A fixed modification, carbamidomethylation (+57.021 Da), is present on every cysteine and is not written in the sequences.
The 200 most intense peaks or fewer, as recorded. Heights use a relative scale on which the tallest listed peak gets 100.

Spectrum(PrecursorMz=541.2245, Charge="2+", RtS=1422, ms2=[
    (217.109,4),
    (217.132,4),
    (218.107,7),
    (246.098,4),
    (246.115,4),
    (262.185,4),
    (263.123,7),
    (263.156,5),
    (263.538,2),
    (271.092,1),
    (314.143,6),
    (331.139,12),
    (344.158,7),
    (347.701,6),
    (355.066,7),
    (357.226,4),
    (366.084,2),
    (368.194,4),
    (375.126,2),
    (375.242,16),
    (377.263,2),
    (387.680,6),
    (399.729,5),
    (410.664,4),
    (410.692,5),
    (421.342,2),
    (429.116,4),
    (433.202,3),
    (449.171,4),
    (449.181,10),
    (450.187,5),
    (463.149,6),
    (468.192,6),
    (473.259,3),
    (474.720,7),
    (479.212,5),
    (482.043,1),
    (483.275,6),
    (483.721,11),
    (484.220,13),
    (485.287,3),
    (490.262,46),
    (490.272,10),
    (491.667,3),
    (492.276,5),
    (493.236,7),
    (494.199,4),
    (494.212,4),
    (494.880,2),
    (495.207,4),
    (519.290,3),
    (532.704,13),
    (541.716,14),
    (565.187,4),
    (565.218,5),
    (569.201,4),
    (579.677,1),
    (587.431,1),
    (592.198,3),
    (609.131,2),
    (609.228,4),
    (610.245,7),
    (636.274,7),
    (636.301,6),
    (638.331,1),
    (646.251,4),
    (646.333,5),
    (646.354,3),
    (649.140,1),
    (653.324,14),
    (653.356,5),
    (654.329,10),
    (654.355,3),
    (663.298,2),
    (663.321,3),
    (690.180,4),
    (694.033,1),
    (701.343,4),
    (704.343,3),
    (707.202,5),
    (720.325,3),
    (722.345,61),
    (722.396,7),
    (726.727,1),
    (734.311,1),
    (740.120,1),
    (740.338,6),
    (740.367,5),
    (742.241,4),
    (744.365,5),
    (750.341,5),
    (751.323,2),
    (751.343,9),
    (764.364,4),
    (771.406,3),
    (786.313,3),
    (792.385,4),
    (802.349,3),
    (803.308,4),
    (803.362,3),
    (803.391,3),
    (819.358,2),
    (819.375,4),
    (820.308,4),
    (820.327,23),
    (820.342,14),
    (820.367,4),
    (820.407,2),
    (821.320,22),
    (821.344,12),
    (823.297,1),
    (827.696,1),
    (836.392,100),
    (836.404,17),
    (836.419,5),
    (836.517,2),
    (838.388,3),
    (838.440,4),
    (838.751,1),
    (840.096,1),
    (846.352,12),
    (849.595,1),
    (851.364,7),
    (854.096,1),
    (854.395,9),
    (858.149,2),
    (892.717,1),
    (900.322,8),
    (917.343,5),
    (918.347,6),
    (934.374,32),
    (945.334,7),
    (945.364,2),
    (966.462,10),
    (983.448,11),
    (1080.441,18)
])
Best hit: FNS(ph)YDISR
Certainty: secure
Mods: phosphorylation on S3
Chemical formula: C44H65N12O18P
Mass error: +6.2 ppm
Matched intensity: 41%
Cleavages seen: 5 of 7
Protein match: DENN domain-containing protein 5A (DENND5A, Q6IQ26)
Position in protein: 191-198
Taxon: Homo sapiens
Observed mass: 1080.434 Da
Order taken from the database: I6-R8
Assigned peaks:
y7-H3PO4: 836.39
y6-H3PO4: 722.35
y4: 490.26
y7: 934.37
y6: 820.33
y3: 375.24
y5: 653.32
precursor-NH3(2+): 532.70
b3-H3PO4: 331.14
y5 M+1: 654.33
y7-NH3 M+1: 918.35
y5-NH3: 636.30
y7-NH3: 917.34
internal YDIS: 479.21
b5: 707.20
y3-H2O: 357.23
y6(2+): 410.66
b3: 429.12
y6-NH3: 803.31
b5-H3PO4: 609.23
b4-H3PO4: 494.20
b5-NH3: 690.18

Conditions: Source organism: Homo sapiens. Sample details: strain: HEK293T; material: cell lysate; extract: TiO2 phosphopeptide enrichment. Proteins were digested with trypsin.